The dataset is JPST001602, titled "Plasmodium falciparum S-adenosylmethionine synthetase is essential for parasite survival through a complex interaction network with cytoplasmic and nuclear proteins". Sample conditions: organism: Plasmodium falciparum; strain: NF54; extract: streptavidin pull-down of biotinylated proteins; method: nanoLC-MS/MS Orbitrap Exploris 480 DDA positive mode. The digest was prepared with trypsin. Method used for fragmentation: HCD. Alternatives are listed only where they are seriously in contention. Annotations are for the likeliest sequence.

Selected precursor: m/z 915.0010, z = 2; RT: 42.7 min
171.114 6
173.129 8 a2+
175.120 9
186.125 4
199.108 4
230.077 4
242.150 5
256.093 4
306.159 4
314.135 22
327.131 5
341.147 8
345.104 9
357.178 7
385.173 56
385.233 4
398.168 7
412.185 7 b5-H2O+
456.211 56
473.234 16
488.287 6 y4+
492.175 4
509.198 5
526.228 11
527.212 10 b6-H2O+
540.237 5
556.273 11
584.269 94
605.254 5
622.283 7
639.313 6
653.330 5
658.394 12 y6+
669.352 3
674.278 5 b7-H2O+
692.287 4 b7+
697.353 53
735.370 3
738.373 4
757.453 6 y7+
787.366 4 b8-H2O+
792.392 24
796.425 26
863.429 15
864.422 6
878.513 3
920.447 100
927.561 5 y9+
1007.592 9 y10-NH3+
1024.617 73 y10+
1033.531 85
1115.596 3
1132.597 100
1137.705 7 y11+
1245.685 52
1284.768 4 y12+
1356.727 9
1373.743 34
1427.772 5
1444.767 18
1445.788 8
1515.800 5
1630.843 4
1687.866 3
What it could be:
#1 SLDGGDFLPGLVGLNNLK | 90%
PTMs: none
Intensity explained: 14%
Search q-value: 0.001
Neutral mass: 1827.987 Da